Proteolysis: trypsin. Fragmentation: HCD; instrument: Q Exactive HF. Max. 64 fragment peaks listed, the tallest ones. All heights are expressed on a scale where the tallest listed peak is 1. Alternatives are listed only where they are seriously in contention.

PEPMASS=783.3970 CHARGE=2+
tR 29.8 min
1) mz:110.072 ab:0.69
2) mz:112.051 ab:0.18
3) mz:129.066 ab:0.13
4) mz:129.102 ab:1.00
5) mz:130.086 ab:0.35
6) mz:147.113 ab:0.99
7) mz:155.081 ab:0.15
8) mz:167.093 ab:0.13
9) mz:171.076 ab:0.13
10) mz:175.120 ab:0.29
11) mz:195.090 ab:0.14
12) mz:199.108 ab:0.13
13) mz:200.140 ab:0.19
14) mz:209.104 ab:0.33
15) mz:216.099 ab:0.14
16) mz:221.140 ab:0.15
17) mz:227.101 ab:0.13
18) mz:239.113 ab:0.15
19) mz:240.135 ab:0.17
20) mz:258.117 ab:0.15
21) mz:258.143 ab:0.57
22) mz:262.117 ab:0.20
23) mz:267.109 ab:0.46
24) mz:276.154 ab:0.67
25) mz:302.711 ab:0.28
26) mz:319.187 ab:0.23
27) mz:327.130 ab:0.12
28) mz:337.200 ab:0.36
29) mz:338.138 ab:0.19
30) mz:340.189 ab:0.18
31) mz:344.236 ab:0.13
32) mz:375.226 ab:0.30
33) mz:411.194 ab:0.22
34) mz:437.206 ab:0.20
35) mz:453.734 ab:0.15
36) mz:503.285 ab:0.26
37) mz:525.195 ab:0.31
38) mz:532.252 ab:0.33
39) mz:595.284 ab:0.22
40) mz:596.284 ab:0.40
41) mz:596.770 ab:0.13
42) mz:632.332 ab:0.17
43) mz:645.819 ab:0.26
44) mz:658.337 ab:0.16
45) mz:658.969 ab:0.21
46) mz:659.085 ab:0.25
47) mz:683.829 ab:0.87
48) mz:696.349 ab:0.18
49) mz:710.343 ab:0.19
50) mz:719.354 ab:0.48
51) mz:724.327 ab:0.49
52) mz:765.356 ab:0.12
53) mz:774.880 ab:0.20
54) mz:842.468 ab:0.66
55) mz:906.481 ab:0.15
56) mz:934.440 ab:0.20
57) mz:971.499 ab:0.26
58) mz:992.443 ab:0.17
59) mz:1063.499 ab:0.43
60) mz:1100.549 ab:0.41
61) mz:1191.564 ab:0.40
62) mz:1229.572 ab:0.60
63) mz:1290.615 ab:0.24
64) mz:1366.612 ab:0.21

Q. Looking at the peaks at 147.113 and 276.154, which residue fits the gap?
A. The gap comes to 129.041. The residue that fits is glutamate (E), residue mass 129.043.

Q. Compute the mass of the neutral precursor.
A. The m/z less the proton mass (1.00728), all multiplied by 2, is 1564.779 Da.

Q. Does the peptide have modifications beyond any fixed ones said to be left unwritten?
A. The answer is no.

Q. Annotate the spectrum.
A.
ion	m/z
immonium H	110.072
y1-H2O	129.102
y1-NH3	130.086
y1	147.113
int(EP-CO)	199.108
b2	200.140
int(AH)	209.104
int(EP)	227.101
int(HE-CO)	239.113
y2-H2O	258.143
int(HE)	267.109
y2	276.154
b3-H2O	319.187
b3	337.200
int(EPI)	340.189
y3	375.226
b7²⁺	411.194
y4	503.285
int(HEEE)	525.195
b9²⁺	532.252
b5	595.284
b10²⁺	596.284
y5	632.332
b11²⁺	645.819
y11²⁺	683.829
b12²⁺	710.343
y12²⁺	719.354
b6	724.327
precursor-NH3²⁺	774.880
y7	842.468
y8	971.499
b9	1063.499
y9	1100.549
b10	1191.564
y10	1229.572
b11	1290.615

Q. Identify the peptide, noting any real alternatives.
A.
  KAHEEEPIEQVEK (0.99)

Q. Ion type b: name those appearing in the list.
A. b2, b3, b5, b6, b7, b9, b10, b11 and b12.

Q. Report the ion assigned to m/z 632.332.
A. That peak, m/z 632.332, is y5: the last 5 residues (EQVEK), charge 1+.

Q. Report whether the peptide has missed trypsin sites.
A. The count is 1, after K1.

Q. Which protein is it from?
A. 26S rRNA (cytosine-C(5))-methyltransferase nsun-1 (nsun-1, Q9TYV5, Caenorhabditis elegans), residues 53 to 65.